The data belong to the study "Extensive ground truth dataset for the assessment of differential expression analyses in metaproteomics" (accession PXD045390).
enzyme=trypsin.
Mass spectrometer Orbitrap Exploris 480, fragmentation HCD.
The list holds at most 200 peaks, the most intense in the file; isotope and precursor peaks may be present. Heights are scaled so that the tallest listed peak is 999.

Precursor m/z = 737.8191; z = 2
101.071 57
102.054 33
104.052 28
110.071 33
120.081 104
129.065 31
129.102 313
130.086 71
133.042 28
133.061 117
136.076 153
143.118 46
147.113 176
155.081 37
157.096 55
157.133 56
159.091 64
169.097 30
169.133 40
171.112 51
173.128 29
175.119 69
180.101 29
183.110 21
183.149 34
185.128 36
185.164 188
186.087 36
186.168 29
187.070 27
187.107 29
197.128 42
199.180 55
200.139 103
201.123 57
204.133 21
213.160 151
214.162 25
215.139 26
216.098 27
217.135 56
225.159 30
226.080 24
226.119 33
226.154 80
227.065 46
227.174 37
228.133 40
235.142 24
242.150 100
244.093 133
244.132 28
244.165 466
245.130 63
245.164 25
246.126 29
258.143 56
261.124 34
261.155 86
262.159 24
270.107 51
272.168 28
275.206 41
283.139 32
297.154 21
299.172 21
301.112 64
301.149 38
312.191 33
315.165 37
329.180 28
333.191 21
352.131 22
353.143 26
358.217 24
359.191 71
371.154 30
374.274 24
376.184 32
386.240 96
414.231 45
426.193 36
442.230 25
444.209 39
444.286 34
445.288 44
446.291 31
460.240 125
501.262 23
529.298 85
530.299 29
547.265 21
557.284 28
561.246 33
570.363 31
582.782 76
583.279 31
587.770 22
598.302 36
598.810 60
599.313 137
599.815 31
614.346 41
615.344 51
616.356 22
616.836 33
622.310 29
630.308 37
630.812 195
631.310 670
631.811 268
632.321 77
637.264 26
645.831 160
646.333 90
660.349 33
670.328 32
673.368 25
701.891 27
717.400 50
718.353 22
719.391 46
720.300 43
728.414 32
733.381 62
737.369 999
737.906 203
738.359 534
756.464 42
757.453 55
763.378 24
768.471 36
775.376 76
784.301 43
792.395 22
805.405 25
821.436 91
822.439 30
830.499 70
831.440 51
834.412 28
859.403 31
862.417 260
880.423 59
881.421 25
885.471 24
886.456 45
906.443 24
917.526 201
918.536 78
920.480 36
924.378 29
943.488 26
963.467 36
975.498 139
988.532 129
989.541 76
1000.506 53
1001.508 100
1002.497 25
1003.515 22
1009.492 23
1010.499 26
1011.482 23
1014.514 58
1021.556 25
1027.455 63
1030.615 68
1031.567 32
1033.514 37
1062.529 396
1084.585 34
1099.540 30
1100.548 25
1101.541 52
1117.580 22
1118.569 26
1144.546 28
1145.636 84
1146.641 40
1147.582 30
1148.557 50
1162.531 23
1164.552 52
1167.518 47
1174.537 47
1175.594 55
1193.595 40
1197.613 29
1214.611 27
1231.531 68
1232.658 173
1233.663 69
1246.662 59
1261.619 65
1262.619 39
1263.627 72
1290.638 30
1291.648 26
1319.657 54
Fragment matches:
y1 +K	147.113
y2 +P	244.165
y3 +D	359.191
y5 +GI	529.298
y7 +GF	733.381
y8 +M[+15.9949]	880.423
y9 +M[+15.9949]	1027.455
y10 +F	1174.537
y10^2	587.770
y11 +G	1231.531
b2 +DQ	244.093
b3 +G	301.112
y1-H2O	129.102
y1-NH3	130.086
y2-H2O	226.154
y8-H2O	862.417
b2-H2O	226.080
b2-NH3	227.065
a2	216.098
internal-GFM[+15.9949]	352.131
Q immonium	101.071
M immonium	104.052
F immonium	120.081
y5 isotope	530.299
y8 isotope	881.421
First choice: DQGFM[+15.9949]M[+15.9949]GFGIDPK (almost certain)
Modified residues: oxidation on M5 and oxidation on M6 | Molecular formula: C64H95N15O21S2 | Monoisotopic mass: 1473.6268 Da | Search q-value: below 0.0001 | Neutral mass: 1473.624 Da | Order taken from the database: D1-Q2, G7-F8, G9-I10
Probable co-eluting peptide: GVSGLSLSDIEEAAK, charge 2, m/z 738.39; its peaks: b2 157.096, b4 301.149, b5 414.231, b6 501.262, b7 614.346, y7 775.376, y9 975.498, y10 1062.529, y13 1319.657